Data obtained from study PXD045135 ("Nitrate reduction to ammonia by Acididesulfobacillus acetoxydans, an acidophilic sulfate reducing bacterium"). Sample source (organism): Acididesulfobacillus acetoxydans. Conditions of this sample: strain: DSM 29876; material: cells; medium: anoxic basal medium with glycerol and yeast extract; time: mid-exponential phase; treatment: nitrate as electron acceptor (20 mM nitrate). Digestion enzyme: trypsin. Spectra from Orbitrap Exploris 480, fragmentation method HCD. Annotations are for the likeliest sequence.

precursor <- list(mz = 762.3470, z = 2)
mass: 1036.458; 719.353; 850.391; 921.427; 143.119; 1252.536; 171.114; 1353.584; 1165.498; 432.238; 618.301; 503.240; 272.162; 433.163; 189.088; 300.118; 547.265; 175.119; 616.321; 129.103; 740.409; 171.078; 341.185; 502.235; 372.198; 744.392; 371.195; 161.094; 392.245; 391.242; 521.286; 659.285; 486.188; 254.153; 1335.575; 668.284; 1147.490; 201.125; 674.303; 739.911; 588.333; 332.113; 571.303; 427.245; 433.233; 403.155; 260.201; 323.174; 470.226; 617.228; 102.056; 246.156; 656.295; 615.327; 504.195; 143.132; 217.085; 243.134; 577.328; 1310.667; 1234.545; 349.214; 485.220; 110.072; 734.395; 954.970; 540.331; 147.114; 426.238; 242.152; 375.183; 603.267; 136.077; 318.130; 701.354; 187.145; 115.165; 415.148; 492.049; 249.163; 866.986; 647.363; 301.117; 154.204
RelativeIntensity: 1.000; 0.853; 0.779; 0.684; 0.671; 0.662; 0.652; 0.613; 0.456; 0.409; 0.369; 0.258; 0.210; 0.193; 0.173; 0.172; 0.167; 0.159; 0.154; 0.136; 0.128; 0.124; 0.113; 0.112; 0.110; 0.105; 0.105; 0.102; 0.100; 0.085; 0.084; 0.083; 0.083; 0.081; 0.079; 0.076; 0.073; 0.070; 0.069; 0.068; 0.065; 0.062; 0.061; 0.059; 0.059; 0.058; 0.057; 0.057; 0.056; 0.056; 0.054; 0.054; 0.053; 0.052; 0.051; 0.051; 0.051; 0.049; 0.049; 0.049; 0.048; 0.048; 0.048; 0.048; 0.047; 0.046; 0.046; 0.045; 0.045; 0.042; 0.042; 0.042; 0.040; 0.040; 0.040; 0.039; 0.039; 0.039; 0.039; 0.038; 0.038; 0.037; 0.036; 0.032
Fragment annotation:
* 175.119 = y1
* 246.156 = y2
* 432.238 = y3
* 547.265 = y4
* 618.301 = y5
* 719.353 = y6
* 850.391 = y7
* 921.427 = y8
* 1036.458 = y9
* 1165.498 = y10
* 1252.536 = y11
* 1353.584 = y12
* 171.114 = b2
* 272.162 = b3
* 603.267 = b6
* 674.303 = b7
* 1147.490 = y10-H2O
* 1335.575 = y12-H2O
* 668.284 = y12-H2O²⁺
* 254.153 = b3-H2O
* 341.185 = b4-H2O
* 470.226 = b5-H2O
* 656.295 = b7-H2O
* 143.119 = a2
* 161.094 = internal-TS-CO
* 171.078 = internal-TS-H2O
* 189.088 = internal-TS
* 201.125 = internal-VT
* 217.085 = internal-SE
* 300.118 = internal-TSE-H2O
* 318.130 = internal-TSE
* 332.113 = internal-SED
* 102.056 = imm E
Candidate sequences:
1) AVTSEDAMTADWAR, 0.99
Precursor mass error: +4.7 ppm
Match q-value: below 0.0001
Protein: GMP synthase [glutamine-hydrolyzing] (guaA, A0A8S0VWK5)
Residues: 462-475
Species: Acididesulfobacillus acetoxydans
Neutral mass: 1522.679 Da